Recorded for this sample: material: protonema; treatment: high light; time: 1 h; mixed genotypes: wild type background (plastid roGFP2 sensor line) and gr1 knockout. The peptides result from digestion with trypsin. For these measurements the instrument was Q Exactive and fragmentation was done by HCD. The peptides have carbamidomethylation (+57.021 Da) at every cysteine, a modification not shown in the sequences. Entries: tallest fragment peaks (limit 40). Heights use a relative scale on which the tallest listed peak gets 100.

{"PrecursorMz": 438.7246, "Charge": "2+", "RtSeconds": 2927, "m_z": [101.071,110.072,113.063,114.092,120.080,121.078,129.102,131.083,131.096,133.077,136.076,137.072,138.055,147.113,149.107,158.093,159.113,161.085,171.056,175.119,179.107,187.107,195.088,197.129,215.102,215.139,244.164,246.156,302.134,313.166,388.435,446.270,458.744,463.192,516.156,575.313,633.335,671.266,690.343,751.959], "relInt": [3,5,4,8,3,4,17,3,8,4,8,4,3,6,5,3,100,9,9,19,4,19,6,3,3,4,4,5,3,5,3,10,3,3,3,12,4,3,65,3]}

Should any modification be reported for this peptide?
None to report.

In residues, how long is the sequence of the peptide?
The peptide has 8 residues.

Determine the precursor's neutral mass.
875.435 Da; that is (m/z − 1.00728) times 2.

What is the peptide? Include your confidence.
SVDESLAR, very high

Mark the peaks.
y1 = 175.119, y2 = 246.156, y4 = 446.270, y5 = 575.313, y6 = 690.343, b2 = 187.107, b3 = 302.134, y1-NH3 = 158.093, a2 = 159.113, VD internal = 215.102

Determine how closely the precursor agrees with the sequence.
m/z (calc) = 438.7247; error = -0.2 ppm.

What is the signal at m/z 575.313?
Peak m/z 575.313 -> y5: the last 5 residues (ESLAR), charge 1+.

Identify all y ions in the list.
y1, y2, y4, y5 and y6.